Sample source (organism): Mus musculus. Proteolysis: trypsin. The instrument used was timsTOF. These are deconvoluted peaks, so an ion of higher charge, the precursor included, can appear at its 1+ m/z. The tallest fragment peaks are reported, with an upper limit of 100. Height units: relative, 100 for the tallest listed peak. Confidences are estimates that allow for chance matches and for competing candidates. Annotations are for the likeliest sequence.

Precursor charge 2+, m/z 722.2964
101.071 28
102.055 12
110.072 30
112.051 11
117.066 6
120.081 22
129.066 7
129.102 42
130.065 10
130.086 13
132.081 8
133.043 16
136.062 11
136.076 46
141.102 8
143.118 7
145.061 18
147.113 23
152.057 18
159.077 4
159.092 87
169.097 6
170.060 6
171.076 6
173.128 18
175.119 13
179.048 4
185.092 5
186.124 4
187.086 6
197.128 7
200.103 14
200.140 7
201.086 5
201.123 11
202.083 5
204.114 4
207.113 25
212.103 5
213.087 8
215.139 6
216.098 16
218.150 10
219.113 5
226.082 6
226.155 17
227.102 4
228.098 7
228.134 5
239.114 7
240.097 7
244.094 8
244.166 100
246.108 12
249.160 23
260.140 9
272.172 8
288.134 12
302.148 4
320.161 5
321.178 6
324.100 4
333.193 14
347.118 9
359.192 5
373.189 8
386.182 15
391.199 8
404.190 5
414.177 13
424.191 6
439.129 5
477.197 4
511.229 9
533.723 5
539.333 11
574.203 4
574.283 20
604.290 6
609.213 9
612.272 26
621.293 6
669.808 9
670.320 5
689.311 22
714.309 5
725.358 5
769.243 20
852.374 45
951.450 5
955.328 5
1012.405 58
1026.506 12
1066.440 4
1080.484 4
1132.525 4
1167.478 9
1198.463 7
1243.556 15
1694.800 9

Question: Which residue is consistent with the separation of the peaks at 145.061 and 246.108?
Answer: Taking the difference yields 101.047, in agreement with threonine (T), residue mass 101.048.

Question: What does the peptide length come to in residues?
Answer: 12 residues long.

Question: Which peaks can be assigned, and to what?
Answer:
147.113,y1 +K
244.166,y2 +P
359.192,y3 +D
574.283,y5 +SQ
689.311,y6 +D
852.374,y7 +Y
1012.405,y8 +C[+57.0215]
145.061,b2 +SG
246.108,b3 +T
129.102,y1-H2O
130.086,y1-NH3
226.155,y2-H2O
228.098,b3-H2O
414.177,b4-H2O
574.203,b5-H2O
117.066,a2
439.129,int(C[+57.0215]YD)
101.071,immonium Q
133.043,immonium C(cam)
136.076,immonium Y
159.092,immonium W

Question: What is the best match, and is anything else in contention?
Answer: SGTWC[+57.0215]YDSQDPK, probability 0.99

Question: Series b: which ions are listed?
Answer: b2 and b3.

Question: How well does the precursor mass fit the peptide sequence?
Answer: Calculated m/z 722.2959 implies an error of +0.7 ppm.